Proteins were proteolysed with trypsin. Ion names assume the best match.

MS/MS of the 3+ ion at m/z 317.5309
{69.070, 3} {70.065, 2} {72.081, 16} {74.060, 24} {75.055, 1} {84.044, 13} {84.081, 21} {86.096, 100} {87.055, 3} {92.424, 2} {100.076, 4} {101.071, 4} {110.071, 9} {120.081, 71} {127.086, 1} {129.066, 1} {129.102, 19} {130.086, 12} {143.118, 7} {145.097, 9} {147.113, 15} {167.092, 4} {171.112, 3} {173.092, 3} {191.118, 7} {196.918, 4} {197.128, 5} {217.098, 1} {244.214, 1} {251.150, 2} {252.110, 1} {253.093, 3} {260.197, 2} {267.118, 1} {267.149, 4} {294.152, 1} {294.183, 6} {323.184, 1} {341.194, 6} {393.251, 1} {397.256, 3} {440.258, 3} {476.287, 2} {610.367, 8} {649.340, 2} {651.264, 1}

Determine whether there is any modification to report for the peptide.
Yes, the peptide is modified: carbamidomethylation on H8.

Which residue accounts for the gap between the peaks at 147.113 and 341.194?
Observed difference: 194.081. Matching residue: histidine (H) with carbamidomethylation. Residue mass: 194.080.

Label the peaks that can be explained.
147.11 [y1 +K], 74.06 [y1^2+], 341.19 [y2 +H[Carbamidomethyl]], 440.26 [y3 +V], 610.37 [y5 +GI], 171.11 [b2 +LG], 129.10 [y1-H2O], 130.09 [y1-NH3], 323.18 [y2-H2O], 143.12 [a2], 72.08 [immonium V], 84.08 [immonium K-NH3], 86.10 [immonium L/I], 110.07 [immonium H]

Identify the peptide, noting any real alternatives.
LGGIGIVH[Carbamidomethyl]K (0.90)

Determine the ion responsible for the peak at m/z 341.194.
At m/z 341.194: y2, corresponding to the last 2 residues (HK), charge 1+.